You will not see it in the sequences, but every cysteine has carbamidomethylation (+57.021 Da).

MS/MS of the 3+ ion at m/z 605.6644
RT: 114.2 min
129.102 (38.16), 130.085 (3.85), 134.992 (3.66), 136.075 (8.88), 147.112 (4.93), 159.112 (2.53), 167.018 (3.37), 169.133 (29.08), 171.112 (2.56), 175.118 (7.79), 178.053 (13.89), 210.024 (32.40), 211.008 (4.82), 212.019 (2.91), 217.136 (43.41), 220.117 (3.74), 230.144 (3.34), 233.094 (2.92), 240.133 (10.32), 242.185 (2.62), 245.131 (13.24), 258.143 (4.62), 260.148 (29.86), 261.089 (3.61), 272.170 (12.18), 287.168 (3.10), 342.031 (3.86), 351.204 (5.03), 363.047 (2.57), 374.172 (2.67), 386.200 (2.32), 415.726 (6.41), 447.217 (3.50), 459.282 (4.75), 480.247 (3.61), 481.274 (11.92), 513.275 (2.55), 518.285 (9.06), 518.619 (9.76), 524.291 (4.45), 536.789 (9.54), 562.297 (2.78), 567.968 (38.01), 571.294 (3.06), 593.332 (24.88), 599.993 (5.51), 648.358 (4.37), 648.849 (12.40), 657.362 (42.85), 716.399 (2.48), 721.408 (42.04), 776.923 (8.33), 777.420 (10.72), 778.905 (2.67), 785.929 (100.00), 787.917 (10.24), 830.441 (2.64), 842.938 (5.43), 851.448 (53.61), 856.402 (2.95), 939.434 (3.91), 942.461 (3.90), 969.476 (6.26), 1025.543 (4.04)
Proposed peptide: IMEKQLLEELERQR
ID confidence: confident, 99%
Modifications: none
Molecular formula: C77H135N23O25S
Precursor mass error: -0.4 ppm
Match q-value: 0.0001
Peak labels:
y12^2	785.929
y13^2	851.448
a2	217.136
y10^2	657.362
y11^2	721.408
y13^3	567.968
y9^2	593.332
b2	245.131
y10-NH3^2	648.849
y11^3	481.274
y12-NH3^2	777.420
int EK-H2O	240.133
y8^2	536.789
y12-H2O^2	776.923
y1	175.118
y6^2	415.726
y13-NH3^2	842.938
y5^2	351.204
y3	459.282
int EK	258.143
y12^3	524.291
y10-H2O^2	648.358
y7-NH3	942.461
int ME	261.089
y7^2	480.247
y3^2	230.144
y4-NH3	571.294
int ME-CO	233.094
b3	374.172
y6	830.441
int EKQ	386.200

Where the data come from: The study covers Homo sapiens and Mus musculus. Proteolysis was carried out with trypsin. Data acquired on Q Exactive.